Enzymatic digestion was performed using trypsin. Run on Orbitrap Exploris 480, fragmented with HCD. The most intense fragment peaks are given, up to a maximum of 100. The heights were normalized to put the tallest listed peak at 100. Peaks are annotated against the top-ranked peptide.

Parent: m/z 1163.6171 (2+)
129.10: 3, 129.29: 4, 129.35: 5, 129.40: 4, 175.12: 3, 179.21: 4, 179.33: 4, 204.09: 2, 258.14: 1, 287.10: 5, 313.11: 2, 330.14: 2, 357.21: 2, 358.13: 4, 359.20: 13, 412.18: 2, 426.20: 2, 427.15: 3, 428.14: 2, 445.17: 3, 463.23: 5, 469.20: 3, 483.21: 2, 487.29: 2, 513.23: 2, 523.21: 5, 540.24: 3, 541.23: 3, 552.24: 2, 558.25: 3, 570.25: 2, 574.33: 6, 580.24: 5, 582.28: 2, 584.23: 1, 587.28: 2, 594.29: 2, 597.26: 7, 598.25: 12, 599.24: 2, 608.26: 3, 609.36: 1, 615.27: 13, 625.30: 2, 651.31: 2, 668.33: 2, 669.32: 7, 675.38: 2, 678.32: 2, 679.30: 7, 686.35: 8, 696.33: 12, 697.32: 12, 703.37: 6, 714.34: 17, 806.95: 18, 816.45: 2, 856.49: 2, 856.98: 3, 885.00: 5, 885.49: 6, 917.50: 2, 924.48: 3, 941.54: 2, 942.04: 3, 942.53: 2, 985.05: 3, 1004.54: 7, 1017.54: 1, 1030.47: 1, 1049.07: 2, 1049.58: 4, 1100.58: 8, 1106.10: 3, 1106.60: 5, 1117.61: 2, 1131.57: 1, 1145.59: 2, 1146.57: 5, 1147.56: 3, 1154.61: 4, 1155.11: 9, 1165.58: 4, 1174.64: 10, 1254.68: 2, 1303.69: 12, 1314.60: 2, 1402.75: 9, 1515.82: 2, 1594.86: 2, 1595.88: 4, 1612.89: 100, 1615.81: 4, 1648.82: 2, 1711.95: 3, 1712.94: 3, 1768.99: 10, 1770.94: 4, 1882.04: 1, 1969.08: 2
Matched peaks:
1612.89  y15
806.95  y15^2+
714.34  b8
359.20  y3
615.27  b7
598.25  b7-NH3
1303.69  y12
696.33  b8-H2O
697.32  b8-NH3
1768.99  y17
1174.64  y11
1402.75  y13
1155.11  parent-NH3^2+
1100.58  y10-NH3
686.35  y6-NH3
1004.54  y9
597.26  b7-H2O
574.33  y5
885.49  y17^2+ isotope
703.37  y6
287.10  b3
1106.60  y22^2+ isotope
885.00  y17^2+
1154.61  parent-H2O^2+
358.13  b4
1595.88  y15-NH3
942.04  y18^2+ isotope
1711.95  y16
175.12  y1
541.23  b6-NH3
985.05  y19^2+
540.24  b6-H2O
558.25  b6
445.17  b5
1106.10  y22^2+
427.15  b5-H2O
856.98  y16^2+ isotope
924.48  b10
941.54  y18^2+
917.50  y8
428.14  b5-NH3
330.14  a4
487.29  y4
816.45  y7
856.49  y16^2+
357.21  int SLGV
1969.08  y19
1515.82  y14
1594.86  y15-H2O
587.28  a7
1049.07  y21^2+
1117.61  y10
258.14  int SLG
609.36  int PIVEGL
1882.04  y18
Best match: DNGASLGVPIVEGLSTIESKPSR [0.99]
Modifications: none
Intensity explained: 75%
Bond coverage: 21 of 22
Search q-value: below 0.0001
Measured neutral mass: 2325.220 Da
Order taken from the database: P21-S22